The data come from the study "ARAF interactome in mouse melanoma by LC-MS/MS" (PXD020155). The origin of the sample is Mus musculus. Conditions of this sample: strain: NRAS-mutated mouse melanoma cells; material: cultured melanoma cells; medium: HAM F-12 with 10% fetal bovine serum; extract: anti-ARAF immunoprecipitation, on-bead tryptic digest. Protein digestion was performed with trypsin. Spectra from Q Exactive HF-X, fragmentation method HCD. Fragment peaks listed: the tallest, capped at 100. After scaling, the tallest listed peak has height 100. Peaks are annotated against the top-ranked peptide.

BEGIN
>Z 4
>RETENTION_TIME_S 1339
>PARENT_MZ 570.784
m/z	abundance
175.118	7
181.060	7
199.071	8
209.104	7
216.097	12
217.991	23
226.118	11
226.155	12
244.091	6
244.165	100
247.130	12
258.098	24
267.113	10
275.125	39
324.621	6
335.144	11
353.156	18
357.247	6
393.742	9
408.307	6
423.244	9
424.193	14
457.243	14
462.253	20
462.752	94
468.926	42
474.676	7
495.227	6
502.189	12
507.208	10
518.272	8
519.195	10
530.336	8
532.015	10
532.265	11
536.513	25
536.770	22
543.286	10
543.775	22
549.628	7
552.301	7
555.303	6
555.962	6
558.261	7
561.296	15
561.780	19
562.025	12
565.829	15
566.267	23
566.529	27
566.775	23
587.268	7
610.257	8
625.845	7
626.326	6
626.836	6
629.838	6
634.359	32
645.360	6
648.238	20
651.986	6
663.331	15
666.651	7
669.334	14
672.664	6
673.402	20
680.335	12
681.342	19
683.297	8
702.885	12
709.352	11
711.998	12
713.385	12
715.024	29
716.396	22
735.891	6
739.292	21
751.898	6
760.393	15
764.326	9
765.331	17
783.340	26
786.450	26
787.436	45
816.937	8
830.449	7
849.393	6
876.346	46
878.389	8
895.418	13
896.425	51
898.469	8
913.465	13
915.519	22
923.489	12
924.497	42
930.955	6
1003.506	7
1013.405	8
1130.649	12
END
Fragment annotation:
y5 673.40
y6²⁺ +I 393.74
y7 +E 915.52
y9 +SK 1130.65
y9²⁺ 565.83
y10²⁺ +H 634.36
y10³⁺ 423.24
y11²⁺ +H 702.89
y11³⁺ 468.93
y12²⁺ +D 760.39
y13²⁺ +I 816.94
y15³⁺ +DE 626.33
y16²⁺ +E 1003.51
y17³⁺ +H 715.02
y17⁴⁺ 536.51
b2 +HH 275.13
b4 +ED 519.20
b5 +E 648.24
b5²⁺ 324.62
b7 +ID 876.35
b8 +H 1013.41
b8²⁺ 507.21
b11²⁺ +HSK 683.30
b16³⁺ 669.33
b17³⁺ +Q 712.00
y10-NH3²⁺ 625.85
y12-NH3²⁺ 751.90
b10-H2O²⁺ 610.26
a2 247.13
precursor-NH3⁴⁺ 566.53
precursor-NH3⁴⁺ iso1 566.78
Top candidate: HHEDEIDHHSKEIERLQK (0.99)
Chemical formula: C96H150N32O33; Share of listed intensity explained: 32%; Bonds covered: 14 of 17; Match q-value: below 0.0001; Species: Mus musculus; Measured neutral mass: 2279.107 Da; Order taken from the database: S10-K11, E14-L16
Another precursor seems to contribute: SQHAADTALPK (2+), giving b2 216.10, y2 244.17, b3 353.16, y3 357.25, b4 424.19, b5 495.23, y9 923.49